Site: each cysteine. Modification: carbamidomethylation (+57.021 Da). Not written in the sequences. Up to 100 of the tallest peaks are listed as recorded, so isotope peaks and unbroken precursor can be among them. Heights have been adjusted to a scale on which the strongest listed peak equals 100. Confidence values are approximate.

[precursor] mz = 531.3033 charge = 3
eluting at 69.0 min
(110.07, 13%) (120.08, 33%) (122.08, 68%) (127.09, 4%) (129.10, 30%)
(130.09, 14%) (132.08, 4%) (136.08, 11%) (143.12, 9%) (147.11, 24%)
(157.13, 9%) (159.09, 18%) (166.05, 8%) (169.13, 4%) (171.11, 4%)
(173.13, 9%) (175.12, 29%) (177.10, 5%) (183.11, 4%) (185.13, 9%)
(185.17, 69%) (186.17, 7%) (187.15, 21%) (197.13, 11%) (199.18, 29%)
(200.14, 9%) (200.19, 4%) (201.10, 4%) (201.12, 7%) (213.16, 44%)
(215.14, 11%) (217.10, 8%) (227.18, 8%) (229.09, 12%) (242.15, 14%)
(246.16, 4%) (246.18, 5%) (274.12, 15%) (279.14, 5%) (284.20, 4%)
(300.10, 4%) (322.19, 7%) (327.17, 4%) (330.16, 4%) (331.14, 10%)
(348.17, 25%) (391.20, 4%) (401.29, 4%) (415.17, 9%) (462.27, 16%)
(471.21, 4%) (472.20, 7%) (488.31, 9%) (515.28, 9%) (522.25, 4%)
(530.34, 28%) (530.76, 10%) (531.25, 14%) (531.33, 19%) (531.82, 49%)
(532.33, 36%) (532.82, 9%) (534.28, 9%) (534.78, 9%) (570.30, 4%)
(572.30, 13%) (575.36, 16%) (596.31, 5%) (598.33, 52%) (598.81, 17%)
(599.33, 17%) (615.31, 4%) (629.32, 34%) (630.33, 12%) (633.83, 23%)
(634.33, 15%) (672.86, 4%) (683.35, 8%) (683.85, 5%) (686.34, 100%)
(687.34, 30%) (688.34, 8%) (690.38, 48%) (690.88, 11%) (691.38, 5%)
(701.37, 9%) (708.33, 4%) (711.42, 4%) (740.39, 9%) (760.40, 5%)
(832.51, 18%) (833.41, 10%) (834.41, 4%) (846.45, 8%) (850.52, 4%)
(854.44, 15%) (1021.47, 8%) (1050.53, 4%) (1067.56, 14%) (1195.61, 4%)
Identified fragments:
y(1) +K 147.11
y(2) +V 246.18
y(4) +EL 488.31
y(6) +HD 740.39
y(7) +N 854.44
y(10) +GGV 1067.56
y(10)²⁺ 534.28
y(12) +GA 1195.61
y(13)²⁺ +A 633.83
y(14)²⁺ +L 690.38
b(2) +IV 213.16
y(1)-H2O 129.10
y(1)-NH3 130.09
y(10)-NH3 1050.53
a(2) 185.17
LAG internal 242.15
VLA internal 284.20
imm H 110.07
a(2) iso1 186.17
y(10)²⁺ iso1 534.78
y(13)²⁺ iso1 634.33
y(14)²⁺ iso1 690.88
y(14)²⁺ iso2 691.38
Top candidate: IVLAGAGGVNHDELVK (secure)
Modifications: none | Calculated monoisotopic mass: 1590.8730 Da | Error: +9.5 ppm | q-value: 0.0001 | Protein match: Mitochondrial-processing peptidase subunit beta (8024783, B7P573) | Position in protein: 225-240 | Organism: Ixodes scapularis | Measured neutral mass: 1590.888 Da

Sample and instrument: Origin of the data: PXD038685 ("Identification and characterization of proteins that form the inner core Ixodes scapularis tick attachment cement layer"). The study covers Ixodes scapularis and Oryctolagus cuniculus. Recorded for this sample: extract: urea protein extract, trypsin digest. Enzyme: trypsin. Recorded on Q Exactive HF.